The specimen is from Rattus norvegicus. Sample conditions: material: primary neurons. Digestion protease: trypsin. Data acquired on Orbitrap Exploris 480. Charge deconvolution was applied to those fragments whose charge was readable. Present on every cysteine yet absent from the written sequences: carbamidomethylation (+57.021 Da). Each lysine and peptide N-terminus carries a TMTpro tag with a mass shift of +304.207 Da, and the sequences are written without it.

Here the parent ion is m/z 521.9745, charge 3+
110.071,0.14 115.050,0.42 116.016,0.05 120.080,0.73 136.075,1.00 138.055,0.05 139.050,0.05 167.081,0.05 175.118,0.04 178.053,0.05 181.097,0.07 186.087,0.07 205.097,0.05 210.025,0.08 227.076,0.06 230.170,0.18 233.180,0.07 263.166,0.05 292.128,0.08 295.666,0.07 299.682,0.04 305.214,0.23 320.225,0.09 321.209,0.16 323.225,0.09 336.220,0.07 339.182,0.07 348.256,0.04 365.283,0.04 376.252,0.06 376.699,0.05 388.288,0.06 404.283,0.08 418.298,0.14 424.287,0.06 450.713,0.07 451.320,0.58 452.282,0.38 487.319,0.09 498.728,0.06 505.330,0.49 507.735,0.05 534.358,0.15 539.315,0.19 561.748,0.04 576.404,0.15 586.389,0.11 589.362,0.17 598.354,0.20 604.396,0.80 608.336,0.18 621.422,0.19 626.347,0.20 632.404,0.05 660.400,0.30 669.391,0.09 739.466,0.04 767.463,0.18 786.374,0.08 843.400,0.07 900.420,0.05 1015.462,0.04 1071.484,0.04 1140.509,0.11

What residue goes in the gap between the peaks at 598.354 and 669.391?
Delta = 71.037; match: alanine (A) (residue mass 71.037).

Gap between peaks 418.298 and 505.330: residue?
Spacing 87.032 -> serine (S), residue mass 87.032.

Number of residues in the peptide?
Length: 8 residues.

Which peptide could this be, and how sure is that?
LSVYQAM[+15.9949]K
Match confidence: high

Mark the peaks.
imm(Y) 136.075
y2++ 299.682
whole tag 305.214
b1 418.298
y1 451.320
b2-H2O 487.319
b2 505.330
y2-CH4SO 534.358
a3 576.404
b3-H2O 586.389
y2 598.354
b3 604.396
y3 669.391
a4 739.466
b4 767.463

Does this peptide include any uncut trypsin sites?
None were missed.